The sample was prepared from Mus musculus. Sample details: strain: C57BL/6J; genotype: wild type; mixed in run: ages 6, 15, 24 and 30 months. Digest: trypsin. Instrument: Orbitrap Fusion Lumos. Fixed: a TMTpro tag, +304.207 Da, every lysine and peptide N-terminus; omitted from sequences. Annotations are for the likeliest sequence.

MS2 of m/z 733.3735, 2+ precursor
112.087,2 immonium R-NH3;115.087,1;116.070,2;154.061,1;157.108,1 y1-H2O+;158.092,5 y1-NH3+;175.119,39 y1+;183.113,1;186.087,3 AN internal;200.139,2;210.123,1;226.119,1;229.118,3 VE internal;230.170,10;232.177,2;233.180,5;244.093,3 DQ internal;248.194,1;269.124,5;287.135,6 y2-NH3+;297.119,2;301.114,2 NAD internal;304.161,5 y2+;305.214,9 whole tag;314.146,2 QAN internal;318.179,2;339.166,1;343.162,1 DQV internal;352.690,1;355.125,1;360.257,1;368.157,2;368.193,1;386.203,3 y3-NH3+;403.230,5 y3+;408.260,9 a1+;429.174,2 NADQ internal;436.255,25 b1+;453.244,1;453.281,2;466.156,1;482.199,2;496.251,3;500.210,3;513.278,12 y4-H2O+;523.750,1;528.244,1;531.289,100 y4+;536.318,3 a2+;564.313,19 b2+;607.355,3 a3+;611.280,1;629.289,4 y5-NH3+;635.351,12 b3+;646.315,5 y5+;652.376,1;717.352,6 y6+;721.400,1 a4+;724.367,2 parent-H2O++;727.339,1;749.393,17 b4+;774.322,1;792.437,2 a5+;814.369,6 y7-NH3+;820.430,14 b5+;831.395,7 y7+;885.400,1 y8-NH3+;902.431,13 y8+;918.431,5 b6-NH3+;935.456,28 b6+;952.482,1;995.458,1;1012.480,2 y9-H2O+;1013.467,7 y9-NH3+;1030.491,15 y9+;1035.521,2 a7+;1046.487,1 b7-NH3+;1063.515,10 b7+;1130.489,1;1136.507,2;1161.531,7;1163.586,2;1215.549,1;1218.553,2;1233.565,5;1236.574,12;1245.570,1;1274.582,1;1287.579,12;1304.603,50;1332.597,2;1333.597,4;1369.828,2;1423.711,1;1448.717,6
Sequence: MQANADQVER
Estimated confidence: 99%
Chemical formula: C53[13C]7H101N17[15N]2O21S
Precursor error: +0.6 ppm
Intensity explained: 70%
Backbone bonds with an ion: 9 of 9
Observed mass: 1464.732 Da
Residues the ladder does not order: none